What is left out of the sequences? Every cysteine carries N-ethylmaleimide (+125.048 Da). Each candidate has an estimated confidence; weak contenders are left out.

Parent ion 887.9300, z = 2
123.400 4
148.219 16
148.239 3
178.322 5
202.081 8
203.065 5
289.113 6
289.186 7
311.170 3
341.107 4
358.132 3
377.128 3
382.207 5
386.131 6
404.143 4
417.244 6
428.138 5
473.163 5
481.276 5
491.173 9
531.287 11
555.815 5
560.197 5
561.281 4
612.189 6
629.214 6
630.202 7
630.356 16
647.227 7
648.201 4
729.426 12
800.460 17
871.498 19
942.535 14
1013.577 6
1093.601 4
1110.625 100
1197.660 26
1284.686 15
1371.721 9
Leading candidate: SDSNSSSPAAAAVVNGAAAK
Confidence: high
Theoretical neutral mass: 1773.8493 Da; Intensity explained: 83%; Observed mass: 1773.845 Da
Fragment matches:
internal-SN: 202.08
b2: 203.07
internal-SNS: 289.11
y3: 289.19
internal-PAAA: 311.17
internal-PAAAA: 382.21
b4-H2O: 386.13
b4: 404.14
y5: 417.24
b5-H2O: 473.16
internal-PAAAAV: 481.28
b5: 491.17
y6: 531.29
y13(2+): 555.82
b6-H2O: 560.20
y7: 630.36
b7-H2O: 647.23
y8: 729.43
y9: 800.46
y10: 871.50
y11: 942.54
y12: 1013.58
y13-NH3: 1093.60
y13: 1110.63
y14: 1197.66
y15: 1284.69
y16: 1371.72

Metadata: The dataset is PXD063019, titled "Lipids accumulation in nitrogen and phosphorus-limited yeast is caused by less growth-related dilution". Species listed for the study: Yarrowia lipolytica and Rhodotorula toruloides. Conditions of this sample: strain: IFO0880; material: cells; method: label-free data-dependent acquisition, Orbitrap Fusion Lumos. Digestion: trypsin. The experiment used HCD for fragmentation.